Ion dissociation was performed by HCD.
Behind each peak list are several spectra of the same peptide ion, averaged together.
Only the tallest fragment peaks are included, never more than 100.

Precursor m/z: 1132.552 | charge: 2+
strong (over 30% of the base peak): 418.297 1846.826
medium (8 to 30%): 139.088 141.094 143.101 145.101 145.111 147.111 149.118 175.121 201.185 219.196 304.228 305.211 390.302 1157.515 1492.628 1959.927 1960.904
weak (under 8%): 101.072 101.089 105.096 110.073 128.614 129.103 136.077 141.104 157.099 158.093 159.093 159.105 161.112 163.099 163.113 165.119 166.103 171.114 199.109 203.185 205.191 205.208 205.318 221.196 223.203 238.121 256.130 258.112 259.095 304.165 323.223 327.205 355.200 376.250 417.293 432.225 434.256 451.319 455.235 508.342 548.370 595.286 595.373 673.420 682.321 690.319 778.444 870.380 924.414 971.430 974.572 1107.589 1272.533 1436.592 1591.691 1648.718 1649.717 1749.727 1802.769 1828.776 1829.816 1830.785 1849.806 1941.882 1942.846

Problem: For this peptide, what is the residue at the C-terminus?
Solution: R, that is, arginine.

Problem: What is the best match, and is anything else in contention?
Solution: (+304.21)-LPTGVGYDWTGMSYQER (prob. 0.99)

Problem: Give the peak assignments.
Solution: 418.30 (b1), 1846.83 (y16), 1157.52 (y9), 305.21 (whole tag), 390.30 (a1), 175.12 (y1), 1492.63 (y12), 1829.82 (y16-NH3), 1649.72 (y14 isotope), 157.10 (GV internal), 971.43 (y8), 1648.72 (y14), 1272.53 (y10), 870.38 (y7), 136.08 (imm Y), 238.12 (PTG-H2O internal), 974.57 (b7-H2O), 682.32 (y5), 256.13 (PTG internal), 1749.73 (y15), 595.29 (y4), 1828.78 (y16-H2O), 199.11 (PT internal), 171.11 (PT-CO internal), 1107.59 (b8), 158.09 (y1-NH3), 673.42 (b4), 355.20 (PTGV internal), 432.23 (y3), 159.09 (imm W), 1591.69 (y13), 304.17 (y2), 258.11 (QE internal), 101.07 (imm Q), 129.10 (GV-CO internal)

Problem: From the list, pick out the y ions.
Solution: y1, y2, y3, y4, y5, y7, y8, y9, y10, y12, y13, y14, y15 and y16.

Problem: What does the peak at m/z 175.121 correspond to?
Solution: Identity of m/z 175.121: y1 - the last residue (R), charge 1+.